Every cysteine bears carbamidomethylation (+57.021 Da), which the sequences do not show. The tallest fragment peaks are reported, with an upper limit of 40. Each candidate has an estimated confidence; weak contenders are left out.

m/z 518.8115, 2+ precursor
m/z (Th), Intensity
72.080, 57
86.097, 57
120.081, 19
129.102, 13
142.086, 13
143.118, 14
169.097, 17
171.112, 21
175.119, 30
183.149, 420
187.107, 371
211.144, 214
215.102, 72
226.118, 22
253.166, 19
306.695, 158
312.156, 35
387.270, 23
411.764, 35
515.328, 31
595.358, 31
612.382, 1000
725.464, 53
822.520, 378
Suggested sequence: DVPLPQVLR
Estimated probability: 0.99
Modifications: none; Molecular formula: C47H81N13O13; Calculated monoisotopic mass: 1035.6077 Da; Precursor mass error: +0.7 ppm; Explained intensity: 96%; Cleavages seen: 6 of 8; Species: Sordaria macrospora; Neutral mass: 1035.608 Da; Residues whose order the peaks leave open: D1-V2, V7-L8
Explained peaks: 72.08 Imm-V, 86.10 Imm-L/I, 175.12 y1, 183.15 int. PL-CO, 187.11 a2, 211.14 int. PL, 215.10 b2, 226.12 int. PQ, 306.70 y5²⁺, 312.16 b3, 387.27 y3, 411.76 y7²⁺, 515.33 y4, 595.36 y5-NH3, 612.38 y5, 725.46 y6, 822.52 y7

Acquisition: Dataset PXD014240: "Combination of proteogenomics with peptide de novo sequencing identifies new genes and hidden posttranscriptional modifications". The sample under study is from Sordaria macrospora. Sample details: strain: R19027 (wild type); genotype: wild type; genome: PRJNA391581; material: mycelium; time: 7 days; medium: BMM liquid medium; method: trypsin digestion, pH 8. Cleaved with trypsin.